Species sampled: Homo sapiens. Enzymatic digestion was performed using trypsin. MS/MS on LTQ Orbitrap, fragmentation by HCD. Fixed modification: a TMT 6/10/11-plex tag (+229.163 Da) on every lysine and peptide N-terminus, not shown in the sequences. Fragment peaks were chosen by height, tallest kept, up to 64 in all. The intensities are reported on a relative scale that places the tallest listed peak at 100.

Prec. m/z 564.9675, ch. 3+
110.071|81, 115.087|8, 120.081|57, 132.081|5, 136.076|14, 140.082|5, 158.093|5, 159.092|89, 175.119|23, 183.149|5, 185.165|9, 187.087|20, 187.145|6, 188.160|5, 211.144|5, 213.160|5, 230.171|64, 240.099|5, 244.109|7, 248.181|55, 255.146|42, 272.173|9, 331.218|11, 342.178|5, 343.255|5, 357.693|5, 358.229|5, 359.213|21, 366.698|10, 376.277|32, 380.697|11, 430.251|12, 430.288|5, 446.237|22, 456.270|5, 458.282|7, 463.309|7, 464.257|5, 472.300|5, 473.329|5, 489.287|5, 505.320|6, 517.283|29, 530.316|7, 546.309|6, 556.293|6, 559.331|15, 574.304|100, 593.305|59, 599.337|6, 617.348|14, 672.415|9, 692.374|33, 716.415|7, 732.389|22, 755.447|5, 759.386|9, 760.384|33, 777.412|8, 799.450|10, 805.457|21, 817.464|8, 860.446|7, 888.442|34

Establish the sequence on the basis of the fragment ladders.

Precursor (3+) at m/z 564.9675: neutral mass 1691.881 Da.

y ions in order from the C-terminus, measured from water plus a proton (19.018):
y1 175.119: +156.101 = R
y2 272.173: +97.054 = P
y4 446.237: +174.064 = a gap that fits A + C, or S + S (order open)
y5 593.305: +147.068 = F
y6 692.374: +99.069 = V
y7 805.457: +113.083 = L/I
MH+ minus the last y ion: 887.43 = an unassigned stretch

b series, N-terminal residue first, counted from a proton (1.007):
b1 359.213: +358.206 = E with the terminal +229.16
b2 430.251: +71.038 = A
b3 517.283: +87.032 = S
b4 574.304: +57.021 = G
b5 760.384: +186.080 = W
b6 888.442: +128.058 = Q

Result: EASGWQLVF(174.064 Da)PR, incomplete where a mass is shown. Mass does not tell L from I, so L stands for either.

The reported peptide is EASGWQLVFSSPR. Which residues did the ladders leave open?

174.064 Da is SS, whose residues add up to 174.064.
Total: 1691.883 Da calculated, 1691.881 Da from the precursor.

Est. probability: 99%
Ion assignments: b4 574.304 | imm(W) 159.092 | intact tag 230.171 | y5 593.305 | imm(F) 120.081 | y2-17 255.146 | b6 888.442 | y6 692.374 | b5 760.384 | b3 517.283 | y1 175.119 | y4 446.237 | a5 732.389 | b1 359.213 | y7 805.457 | b2 430.251 | a1 331.218 | int(LV-28) 185.165 | y2 272.173 | a6 860.446 | int(GW) 244.109 | b4-18 556.293 | a4 546.309 | y3-17 342.178 | a3 489.287 | y1-17 158.093 | int(LV) 213.160